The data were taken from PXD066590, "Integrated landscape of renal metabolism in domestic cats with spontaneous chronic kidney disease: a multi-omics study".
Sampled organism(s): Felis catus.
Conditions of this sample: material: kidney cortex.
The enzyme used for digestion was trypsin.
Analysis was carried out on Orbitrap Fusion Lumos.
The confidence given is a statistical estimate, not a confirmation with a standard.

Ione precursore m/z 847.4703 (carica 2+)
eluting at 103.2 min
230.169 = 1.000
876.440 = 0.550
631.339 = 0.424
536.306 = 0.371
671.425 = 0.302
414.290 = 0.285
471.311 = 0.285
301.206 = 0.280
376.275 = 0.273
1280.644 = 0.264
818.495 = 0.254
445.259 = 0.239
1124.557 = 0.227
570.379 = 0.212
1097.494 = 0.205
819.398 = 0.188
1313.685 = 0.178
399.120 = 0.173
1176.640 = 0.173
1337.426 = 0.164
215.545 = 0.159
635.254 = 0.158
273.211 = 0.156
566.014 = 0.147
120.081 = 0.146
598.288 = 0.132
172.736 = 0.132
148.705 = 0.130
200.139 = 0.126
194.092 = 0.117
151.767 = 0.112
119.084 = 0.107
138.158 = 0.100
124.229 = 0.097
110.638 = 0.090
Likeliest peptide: (tmt)-AIGVTFPQDK(tmt)C(cam) 0.99
PTMs: a TMT 6/10/11-plex tag on the N-terminus, a TMT 6/10/11-plex tag on K10 and carbamidomethylation on C11 | Chemical formula: C70[13C]8H126N16[15N]2O21S | Theoretical neutral mass: 1692.9275 Da | Precursor error: -0.8 ppm | Explained intensity: 54% | Species: Felis catus | Observed mass: 1692.926 Da | Residues whose order the peaks leave open: P7-D9, K10-C11
Peaks accounted for: 120.081 [immonium F]; 230.169 [tag ion]; 273.211 [a1]; 301.206 [b1]; 414.290 [b2]; 471.311 [b3]; 536.306 [y2]; 570.379 [b4]; 671.425 [b5]; 818.495 [b6]; 876.440 [y5]; 1124.557 [y7]; 1280.644 [y9]